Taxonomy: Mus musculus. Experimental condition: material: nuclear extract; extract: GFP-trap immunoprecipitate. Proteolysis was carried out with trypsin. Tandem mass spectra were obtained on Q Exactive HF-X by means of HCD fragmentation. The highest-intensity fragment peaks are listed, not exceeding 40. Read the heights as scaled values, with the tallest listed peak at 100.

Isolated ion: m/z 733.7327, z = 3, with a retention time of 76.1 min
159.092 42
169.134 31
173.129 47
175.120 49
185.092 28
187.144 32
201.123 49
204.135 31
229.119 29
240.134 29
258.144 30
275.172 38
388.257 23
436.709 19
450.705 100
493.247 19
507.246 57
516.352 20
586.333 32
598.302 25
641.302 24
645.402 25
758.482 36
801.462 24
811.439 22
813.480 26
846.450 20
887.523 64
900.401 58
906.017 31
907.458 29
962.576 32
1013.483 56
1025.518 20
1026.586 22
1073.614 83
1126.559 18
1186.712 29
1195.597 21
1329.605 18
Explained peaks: 275.172 (y2), 388.257 (y3), 516.352 (y4), 645.402 (y5), 758.482 (y6), 887.523 (y7), 1073.614 (y9), 1186.712 (y10), 185.092 (b2), 641.302 (b6), 900.401 (b8), 450.705 (b8++), 1013.483 (b9), 507.246 (b9++), 1126.559 (b10), 258.144 (y2-NH3), 1195.597 (b11-H2O), 598.302 (b11-H2O++), 173.129 (int. LS-CO), 201.123 (int. LS), 229.119 (int. VE)
Matches: {"PSFTHAMQLLSVEIEKIQK": 0.99}
Modifications: none | Chemical formula: C99H163N25O29S | Error: -0.3 ppm | Explained intensity: 62% | Cleavages seen: 11 of 18 | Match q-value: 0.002 | Measured neutral mass: 2198.176 Da